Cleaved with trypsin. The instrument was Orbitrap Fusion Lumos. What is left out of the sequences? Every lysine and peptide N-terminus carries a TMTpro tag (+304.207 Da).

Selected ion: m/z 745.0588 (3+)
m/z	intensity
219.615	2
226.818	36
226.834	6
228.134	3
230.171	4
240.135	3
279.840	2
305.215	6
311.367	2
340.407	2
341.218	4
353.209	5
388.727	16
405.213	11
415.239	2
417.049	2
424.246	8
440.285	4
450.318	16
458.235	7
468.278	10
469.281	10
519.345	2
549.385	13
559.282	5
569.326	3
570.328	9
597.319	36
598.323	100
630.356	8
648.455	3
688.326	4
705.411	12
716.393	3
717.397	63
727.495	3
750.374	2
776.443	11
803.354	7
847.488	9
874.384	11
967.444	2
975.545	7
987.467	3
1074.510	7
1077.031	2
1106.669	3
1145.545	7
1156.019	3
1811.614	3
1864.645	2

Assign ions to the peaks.
| m/z | ion |
|---|---|
| 458.235 | y(4) |
| 559.282 | y(5) |
| 688.326 | y(6) |
| 803.354 | y(7) |
| 874.384 | y(8) |
| 987.467 | y(9) |
| 1074.510 | y(10) |
| 1145.545 | y(11) |
| 519.345 | b(2) |
| 705.411 | b(4) |
| 776.443 | b(5) |
| 847.488 | b(6) |
| 975.545 | b(7) |
| 305.215 | cleaved tag |

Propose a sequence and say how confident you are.
TLADAAQLASLADETPEGR [high]